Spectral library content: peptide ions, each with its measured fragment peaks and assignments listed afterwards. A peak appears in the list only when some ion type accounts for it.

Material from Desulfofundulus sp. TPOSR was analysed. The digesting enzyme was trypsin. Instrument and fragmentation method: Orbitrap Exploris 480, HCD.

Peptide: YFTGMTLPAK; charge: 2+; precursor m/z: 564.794
104.053: 4 (imm(M)), 120.081: 44 (imm(F)), 129.103: 26 (y1-H2O), 130.087: 5 (y1-NH3), 136.076: 100 (imm(Y))
147.114: 10 (y1), 201.125: 3 (y2-NH3), 218.151: 5 (y2), 283.145: 46 (a2), 311.141: 8 (b2)
315.204: 42 (y3), 474.262: 5 (y9-H2O++), 529.345: 4 (y5), 660.368: 12 (y6), 717.398: 15 (y7)
818.447: 40 (y8), 947.512: 4 (y9-H2O), 965.509: 10 (y9)
P(correct): 99%

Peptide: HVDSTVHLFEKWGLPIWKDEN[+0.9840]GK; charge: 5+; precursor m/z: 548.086
110.072: 86 (imm(H)), 120.081: 16 (imm(F)), 129.103: 100 (y1-H2O), 147.114: 10 (y1), 159.092: 76 (imm(W))
204.135: 34 (y2), 209.141: 26 (a2), 237.136: 26 (b2), 319.161: 15 (y3), 363.186: 9 (y9+++)
388.690: 53 (b7++), 430.203: 8 (y7-H2O++), 439.208: 11 (y7++), 445.232: 29 (b8++), 448.204: 19 (y4)
493.922: 11 (b12+++), 518.768: 12 (b9++), 522.231: 10 (b5-H2O), 540.246: 16 (b5), 544.278: 82 (y9++)
550.622: 14 (b14+++), 550.959: 21 (b14+++ isotope), 563.227: 38 (y5), 582.972: 12 (b15+++), 583.289: 33 (b10++)
616.652: 11 (y15+++), 629.327: 11 (y11++), 629.829: 11 (y11++ isotope), 639.317: 29 (b6), 654.351: 13 (y16+++)
691.331: 20 (y6), 700.034: 12 (y17+++), 748.376: 9 (a7), 769.390: 10 (int. PIWKDE), 776.372: 14 (b7)
877.414: 29 (y7), 1087.554: 20 (y9)
P(correct): 99%